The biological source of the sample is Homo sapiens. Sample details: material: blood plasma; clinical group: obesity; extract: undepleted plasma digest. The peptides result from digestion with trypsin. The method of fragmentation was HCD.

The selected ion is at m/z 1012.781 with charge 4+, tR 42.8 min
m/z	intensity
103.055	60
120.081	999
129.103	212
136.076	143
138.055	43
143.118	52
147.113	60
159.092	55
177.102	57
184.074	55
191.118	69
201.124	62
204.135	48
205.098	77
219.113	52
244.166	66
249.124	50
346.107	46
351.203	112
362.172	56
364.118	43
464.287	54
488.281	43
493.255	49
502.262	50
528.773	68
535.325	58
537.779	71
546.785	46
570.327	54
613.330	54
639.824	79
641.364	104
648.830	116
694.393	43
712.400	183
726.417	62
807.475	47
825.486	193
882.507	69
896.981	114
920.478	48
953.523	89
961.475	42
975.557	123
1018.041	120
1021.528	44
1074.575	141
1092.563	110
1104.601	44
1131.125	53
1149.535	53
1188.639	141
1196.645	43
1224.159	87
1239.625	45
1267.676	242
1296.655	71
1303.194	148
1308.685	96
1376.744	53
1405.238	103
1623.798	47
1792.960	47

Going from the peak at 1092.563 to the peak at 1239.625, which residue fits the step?
Gap of 147.062 observed, consistent with residue mass 147.068 for phenylalanine (F).

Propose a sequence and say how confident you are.
ESM(ox)LKTTLTAFGFASADLIEIGLEGKGFEPTLEALFGK
Confidence in the match: very high

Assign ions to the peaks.
120.08 imm F, 1267.68 y24²⁺, 129.10 y1-H2O, 1303.19 y25²⁺, 1074.58 y20²⁺, 1188.64 y22²⁺, 975.56 y9, 1018.04 y19²⁺, 648.83 b12²⁺, 896.98 y17²⁺, 351.20 y3, 1092.56 b10, 1405.24 y27²⁺, 1308.69 y12, 953.52 y18²⁺, 1224.16 y23²⁺, 639.82 b12-H2O²⁺, 205.10 internal FG, 1296.66 b12, 537.78 b10-H2O²⁺, 191.12 internal AF-CO, 147.11 y1, 535.33 y5, 177.10 internal FG-CO, 464.29 y4, 1131.13 y21²⁺, 219.11 internal AF, 502.26 b9-H2O²⁺, 204.14 y2, 920.48 b8, 1792.96 y17, 546.79 b10²⁺, 346.11 b3-H2O, 1239.63 b11, 1021.53 b9, 1104.60 y10, 488.28 y9²⁺, 364.12 b3

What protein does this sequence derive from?
Apolipoprotein B-100 (APOB, P04114), residues 670 to 707.